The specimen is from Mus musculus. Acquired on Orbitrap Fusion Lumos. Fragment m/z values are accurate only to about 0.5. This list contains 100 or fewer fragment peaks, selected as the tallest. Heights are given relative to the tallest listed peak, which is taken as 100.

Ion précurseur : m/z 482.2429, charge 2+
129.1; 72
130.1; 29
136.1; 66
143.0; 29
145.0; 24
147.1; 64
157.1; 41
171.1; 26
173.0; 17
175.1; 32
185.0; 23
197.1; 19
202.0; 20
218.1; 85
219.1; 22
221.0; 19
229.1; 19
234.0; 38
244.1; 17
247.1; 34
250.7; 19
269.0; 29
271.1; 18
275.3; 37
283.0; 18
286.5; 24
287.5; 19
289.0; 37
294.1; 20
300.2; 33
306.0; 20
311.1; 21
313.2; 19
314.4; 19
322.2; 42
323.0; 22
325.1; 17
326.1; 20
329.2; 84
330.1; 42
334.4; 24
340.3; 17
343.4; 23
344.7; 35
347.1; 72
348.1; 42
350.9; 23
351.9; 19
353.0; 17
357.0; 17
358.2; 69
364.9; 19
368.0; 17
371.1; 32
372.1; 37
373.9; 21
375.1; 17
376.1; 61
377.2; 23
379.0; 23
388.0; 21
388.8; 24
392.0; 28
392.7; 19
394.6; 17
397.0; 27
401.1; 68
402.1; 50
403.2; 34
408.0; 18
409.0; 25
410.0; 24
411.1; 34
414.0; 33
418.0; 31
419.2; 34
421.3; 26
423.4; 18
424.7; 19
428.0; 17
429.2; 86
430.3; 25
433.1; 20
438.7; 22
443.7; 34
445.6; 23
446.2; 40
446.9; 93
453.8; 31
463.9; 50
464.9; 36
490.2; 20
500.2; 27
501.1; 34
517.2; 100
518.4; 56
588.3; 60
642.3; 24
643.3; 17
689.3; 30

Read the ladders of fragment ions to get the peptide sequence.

A neutral mass of 962.471 Da follows from the precursor at m/z 482.2429 with charge 2+.

y series, reading in from the C-terminus, initial value water plus a proton (19.018):
y1 147.1: +128.1 = K/Q
y2 218.1: +71.0 = A
y3 347.1: +129.0 = E
y4 446.2: +99.1 = V
y5 517.2: +71.0 = A
y6 588.3: +71.1 = A
y7 689.3: +101.0 = T
From: last y ion; to: whole peptide (MH+); difference: 274.2 = perhaps H + H

Partial sequence: <274.2>TAAVEA(K/Q).

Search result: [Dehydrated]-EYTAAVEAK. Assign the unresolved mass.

274.2 Da is [Dehydrated]-EY, whose residues add up to 274.095.
Calculated mass 962.471 Da; observed 962.471 Da.

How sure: 0.99
Identified fragments: 136.1 -> imm(Y), 147.1 -> y1, 218.1 -> y2, 247.1 -> a2, 347.1 -> y3, 376.1 -> b3, 446.2 -> y4, 500.2 -> b5-H2O or y5-NH3, 517.2 -> y5, 588.3 -> y6, 689.3 -> y7